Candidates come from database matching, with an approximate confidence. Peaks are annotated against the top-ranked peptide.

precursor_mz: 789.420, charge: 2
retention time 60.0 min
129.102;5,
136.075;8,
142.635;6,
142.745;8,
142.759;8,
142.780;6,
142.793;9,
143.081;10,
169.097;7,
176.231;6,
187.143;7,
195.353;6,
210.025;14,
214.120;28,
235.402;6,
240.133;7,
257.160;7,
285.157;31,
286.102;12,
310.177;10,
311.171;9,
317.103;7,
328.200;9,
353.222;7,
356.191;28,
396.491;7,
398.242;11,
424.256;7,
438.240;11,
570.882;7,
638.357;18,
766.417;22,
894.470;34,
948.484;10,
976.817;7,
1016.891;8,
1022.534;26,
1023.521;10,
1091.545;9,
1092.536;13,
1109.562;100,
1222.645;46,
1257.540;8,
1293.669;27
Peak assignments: 310.177 = y2+ | 438.240 = y3+ | 638.357 = y5+ | 766.417 = y6+ | 894.470 = y7+ | 1022.534 = y8+ | 1109.562 = y9+ | 1222.645 = y10+ | 1293.669 = y11+ | 143.081 = b2+ | 214.120 = b3+ | 285.157 = b4+ | 356.191 = b5+ | 1091.545 = y9-H2O+ | 1092.536 = y9-NH3+ | 257.160 = a4+ | 328.200 = a5+
Ranked matches:
1. AAAAALSQQQSLQER(+6), probability 0.99
Elemental formula: C58[13C]6H110N22O24 | Theoretical neutral mass: 1576.8265 Da | Intensity explained: 66% | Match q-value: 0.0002 | Protein match: Splicing factor Cactin (CACTIN, Q8WUQ7) | Position in protein: 129-143

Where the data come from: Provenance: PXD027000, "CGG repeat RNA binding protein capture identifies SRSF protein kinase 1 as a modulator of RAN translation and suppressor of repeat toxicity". The sample comes from Homo sapiens. Sample details: strain: HEK293T; material: cells; extract: FLAG pull-down of PP7-tagged RNA. Proteins were cut into peptides with trypsin. Spectra from Orbitrap Fusion, fragmentation method HCD.